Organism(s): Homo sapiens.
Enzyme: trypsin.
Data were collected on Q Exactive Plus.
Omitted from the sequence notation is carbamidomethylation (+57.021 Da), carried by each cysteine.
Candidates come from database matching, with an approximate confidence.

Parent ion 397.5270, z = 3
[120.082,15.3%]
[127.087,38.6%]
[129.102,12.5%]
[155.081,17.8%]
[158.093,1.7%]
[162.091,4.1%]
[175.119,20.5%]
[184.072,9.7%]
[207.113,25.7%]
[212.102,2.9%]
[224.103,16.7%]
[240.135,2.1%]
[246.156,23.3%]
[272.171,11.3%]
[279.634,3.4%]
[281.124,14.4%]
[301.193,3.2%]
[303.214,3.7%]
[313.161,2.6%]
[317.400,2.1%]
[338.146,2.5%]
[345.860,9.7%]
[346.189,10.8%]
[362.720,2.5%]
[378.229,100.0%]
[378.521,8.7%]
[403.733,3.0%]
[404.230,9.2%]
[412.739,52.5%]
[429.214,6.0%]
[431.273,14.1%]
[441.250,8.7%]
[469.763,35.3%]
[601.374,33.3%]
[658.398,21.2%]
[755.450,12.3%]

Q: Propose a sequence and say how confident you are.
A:
1. GPGGS(ph)PGGLQKR (99%)

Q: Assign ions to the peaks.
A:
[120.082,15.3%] unknown
[127.087,38.6%] a(2)+
[129.102,12.5%] unknown
[155.081,17.8%] b(2)+
[158.093,1.7%] y(1)-NH3+
[162.091,4.1%] unknown
[175.119,20.5%] y(1)+
[184.072,9.7%] unknown
[207.113,25.7%] unknown
[212.102,2.9%] b(3)+
[224.103,16.7%] unknown
[240.135,2.1%] unknown
[246.156,23.3%] unknown
[272.171,11.3%] unknown
[279.634,3.4%] unknown
[281.124,14.4%] unknown
[301.193,3.2%] y(5)++
[303.214,3.7%] y(2)+
[313.161,2.6%] unknown
[317.400,2.1%] unknown
[338.146,2.5%] b(5)-H3PO4+
[345.860,9.7%] unknown
[346.189,10.8%] unknown
[362.720,2.5%] unknown
[378.229,100.0%] y(7)++
[378.521,8.7%] y(11)+++
[403.733,3.0%] unknown
[404.230,9.2%] unknown
[412.739,52.5%] y(8)-H3PO4++
[429.214,6.0%] unknown
[431.273,14.1%] y(3)+
[441.250,8.7%] y(9)-H3PO4++
[469.763,35.3%] y(10)-H3PO4++
[601.374,33.3%] y(5)+
[658.398,21.2%] y(6)+
[755.450,12.3%] y(7)+